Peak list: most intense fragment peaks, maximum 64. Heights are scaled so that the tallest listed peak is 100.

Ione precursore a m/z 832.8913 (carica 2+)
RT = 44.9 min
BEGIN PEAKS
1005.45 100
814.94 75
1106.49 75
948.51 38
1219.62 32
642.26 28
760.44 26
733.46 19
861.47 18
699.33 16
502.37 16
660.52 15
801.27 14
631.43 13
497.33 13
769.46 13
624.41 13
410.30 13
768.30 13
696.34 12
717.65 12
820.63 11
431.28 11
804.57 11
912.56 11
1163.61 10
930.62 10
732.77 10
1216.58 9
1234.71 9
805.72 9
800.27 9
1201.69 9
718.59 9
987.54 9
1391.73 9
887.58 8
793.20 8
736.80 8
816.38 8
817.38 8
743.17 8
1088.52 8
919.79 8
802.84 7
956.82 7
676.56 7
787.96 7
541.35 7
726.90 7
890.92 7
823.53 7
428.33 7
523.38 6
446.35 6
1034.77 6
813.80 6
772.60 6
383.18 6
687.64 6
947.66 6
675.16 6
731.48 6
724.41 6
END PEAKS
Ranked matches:
  SSVTALTGSTEEAQFH, probability 99%
Modified residues: none; Chemical formula: C70H109N19O28; Matched intensity: 51%; Neutral mass: 1663.768 Da
Fragment annotation:
BEGIN PEAKS
1005.45 100 [y9]
814.94 75 [?]
1106.49 75 [y10]
948.51 38 [y8]
1219.62 32 [y11]
642.26 28 [?]
760.44 26 [y6]
733.46 19 [?]
861.47 18 [y7]
699.33 16 [?]
502.37 16 [y4]
660.52 15 [b7]
801.27 14 [?]
631.43 13 [y5]
497.33 13 [?]
769.46 13 [?]
624.41 13 [?]
410.30 13 [?]
768.30 13 [?]
696.34 12 [y13++]
717.65 12 [?]
820.63 11 [?]
431.28 11 [y3]
804.57 11 [b9]
912.56 11 [?]
1163.61 10 [b12]
930.62 10 [?]
732.77 10 [?]
1216.58 9 [b13-H2O]
1234.71 9 [b13]
805.72 9 [?]
800.27 9 [?]
1201.69 9 [y11-H2O]
718.59 9 [?]
987.54 9 [y9-H2O]
1391.73 9 [y13]
887.58 8 [b10-H2O]
793.20 8 [?]
736.80 8 [?]
816.38 8 [?]
817.38 8 [?]
743.17 8 [?]
1088.52 8 [y10-H2O]
919.79 8 [?]
802.84 7 [?]
956.82 7 [?]
676.56 7 [?]
787.96 7 [?]
541.35 7 [b6-H2O]
726.90 7 [?]
890.92 7 [?]
823.53 7 [?]
428.33 7 [b5-H2O]
523.38 6 [?]
446.35 6 [b5]
1034.77 6 [b11]
813.80 6 [?]
772.60 6 [?]
383.18 6 [?]
687.64 6 [?]
947.66 6 [?]
675.16 6 [?]
731.48 6 [?]
724.41 6 [?]
END PEAKS

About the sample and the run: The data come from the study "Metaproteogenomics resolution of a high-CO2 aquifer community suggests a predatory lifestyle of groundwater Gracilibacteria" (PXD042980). Recorded for this sample: organism: groundwater microbial community; material: filtered groundwater biomass; setting: high-CO2 cold-water geyser groundwater; extract: SDS protein extract, in-gel tryptic digest. The sample was digested using trypsin. Run on LTQ Orbitrap Elite, fragmented with CID. Fragment m/z values are accurate only to about 0.5.